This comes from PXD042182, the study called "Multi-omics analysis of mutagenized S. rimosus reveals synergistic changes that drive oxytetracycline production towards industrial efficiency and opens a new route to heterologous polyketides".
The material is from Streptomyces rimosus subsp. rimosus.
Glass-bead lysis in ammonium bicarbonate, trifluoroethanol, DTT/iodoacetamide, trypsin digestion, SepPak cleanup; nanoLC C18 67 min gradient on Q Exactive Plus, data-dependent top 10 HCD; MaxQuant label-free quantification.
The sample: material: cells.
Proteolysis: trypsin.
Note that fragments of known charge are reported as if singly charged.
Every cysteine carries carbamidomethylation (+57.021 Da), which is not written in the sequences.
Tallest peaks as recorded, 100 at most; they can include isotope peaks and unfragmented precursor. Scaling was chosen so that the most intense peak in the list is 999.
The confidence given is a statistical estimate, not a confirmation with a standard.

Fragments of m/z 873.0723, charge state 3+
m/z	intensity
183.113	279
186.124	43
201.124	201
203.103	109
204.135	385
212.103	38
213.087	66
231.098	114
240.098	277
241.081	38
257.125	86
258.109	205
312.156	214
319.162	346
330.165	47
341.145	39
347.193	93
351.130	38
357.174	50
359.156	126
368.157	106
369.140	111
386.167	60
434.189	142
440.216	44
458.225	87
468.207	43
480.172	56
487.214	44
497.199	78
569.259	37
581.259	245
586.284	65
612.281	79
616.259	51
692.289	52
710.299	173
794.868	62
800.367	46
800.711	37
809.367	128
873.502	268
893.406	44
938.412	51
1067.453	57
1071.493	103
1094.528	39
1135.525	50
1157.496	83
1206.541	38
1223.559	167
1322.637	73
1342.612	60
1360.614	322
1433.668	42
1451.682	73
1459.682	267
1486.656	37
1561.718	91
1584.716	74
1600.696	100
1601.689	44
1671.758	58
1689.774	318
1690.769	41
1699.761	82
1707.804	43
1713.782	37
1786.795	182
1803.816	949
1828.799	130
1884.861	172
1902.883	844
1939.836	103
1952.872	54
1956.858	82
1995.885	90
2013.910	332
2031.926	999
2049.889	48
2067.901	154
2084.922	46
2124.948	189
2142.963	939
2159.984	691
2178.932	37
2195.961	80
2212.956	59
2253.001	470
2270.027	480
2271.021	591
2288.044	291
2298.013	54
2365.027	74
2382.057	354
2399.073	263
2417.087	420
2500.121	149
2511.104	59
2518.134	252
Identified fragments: y2 +GK 204.135; y3 +D 319.162; y4 +D 434.189; y5 +F 581.259; y6 +E 710.299; y7 +V 809.367; y8 +E 938.412; y9 +E 1067.453; y10 +R 1223.559; y10²⁺ 612.281; y11 +H 1360.614; y12 +V 1459.682; y13²⁺ +E 794.868; y14 +T 1689.774; y15 +N 1803.816; y16 +V 1902.883; y17 +E 2031.926; y18 +Q 2159.984; y19 +Q 2288.044; y20 +E 2417.087; y21 +T 2518.134; b2 +VT 201.124; b3 +E 330.165; b4 +Q 458.225; b5 +Q 586.284; y2-H2O 186.124; y6-H2O 692.289; y11-H2O 1342.612; y14-H2O 1671.758; y15-NH3 1786.795; y15-H2O²⁺ 893.406; y16-H2O 1884.861; y17-H2O 2013.910; y18-NH3 2142.963; y18-H2O²⁺ 1071.493; y19-H2O 2270.027; y19-H2O²⁺ 1135.525; y20-H2O 2399.073; y21-H2O 2500.121; b2-H2O 183.113; b3-H2O 312.156; b4-H2O 440.216; b5-NH3 569.259; internal TE-CO 203.103; internal TE-H2O 213.087; internal TE 231.098; internal EQ-H2O 240.098; internal QQ 257.125; internal EQ 258.109; internal TEQ-H2O 341.145; internal TEQ 359.156; internal EQQ-H2O 368.157; internal EQQ 386.167; internal TEQQ 487.214; y14 isotope 1690.769; y19-H2O isotope 2271.021
Assignment: VTEQQEVNTEVHREEVEFDDGK
P(correct): 99%
PTMs: none | Chemical formula: C109H169N31O44 | Mass error: +0.4 ppm | Bonds covered: 20 of 21 | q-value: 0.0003 | Protein: PRC-barrel domain protein (SRIMR7_11620, A0ABY3YY85) | Protein positions: 274-295 | Measured neutral mass: 2616.195 Da | Residues whose order the peaks leave open: G21-K22